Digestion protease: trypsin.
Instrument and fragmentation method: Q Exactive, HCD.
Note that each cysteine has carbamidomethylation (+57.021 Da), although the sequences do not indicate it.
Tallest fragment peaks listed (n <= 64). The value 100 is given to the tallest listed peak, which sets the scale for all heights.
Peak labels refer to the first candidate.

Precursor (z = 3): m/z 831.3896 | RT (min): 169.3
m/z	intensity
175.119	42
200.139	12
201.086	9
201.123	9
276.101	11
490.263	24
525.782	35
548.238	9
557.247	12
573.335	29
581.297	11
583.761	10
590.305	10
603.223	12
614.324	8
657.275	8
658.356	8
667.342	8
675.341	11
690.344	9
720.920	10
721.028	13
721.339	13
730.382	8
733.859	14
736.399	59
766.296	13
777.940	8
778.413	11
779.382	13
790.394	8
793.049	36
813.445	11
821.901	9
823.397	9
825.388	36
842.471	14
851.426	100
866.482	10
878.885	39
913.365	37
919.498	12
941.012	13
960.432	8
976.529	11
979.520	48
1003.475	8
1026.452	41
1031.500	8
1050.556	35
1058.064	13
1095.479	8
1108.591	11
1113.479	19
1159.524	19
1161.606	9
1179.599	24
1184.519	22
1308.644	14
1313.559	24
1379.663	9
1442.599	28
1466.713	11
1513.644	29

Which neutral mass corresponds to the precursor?
The calculation (m/z − 1.00728) × 3 returns 2491.147 Da.

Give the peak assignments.
175.119 = y1, 200.139 = int(AK), 201.086 = int(AE), 201.123 = int(LS), 490.263 = y8(2+), 525.782 = y9(2+), 548.238 = b9-18(2+), 557.247 = b9(2+), 573.335 = y5, 581.297 = y10-18(2+), 583.761 = b10-18(2+), 590.305 = y10(2+), 690.344 = y12(2+), 733.859 = y13(2+), 736.399 = y6, 766.296 = b6, 790.394 = y14(2+), 793.049 = y20(3+), 825.388 = precursor-18(3+), 851.426 = y7, 878.885 = b15(2+), 913.365 = b7, 979.520 = y8, 1026.452 = b8, 1050.556 = y9, 1095.479 = b9-18, 1113.479 = b9, 1159.524 = b20(2+), 1179.599 = y10, 1184.519 = b10, 1308.644 = y11, 1313.559 = b11, 1442.599 = b12, 1466.713 = y13, 1513.644 = b13

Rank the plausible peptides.
DTDRDYFLSAEEAKDYGLIDR
ID confidence: 0.99
Alternative assignments: none in contention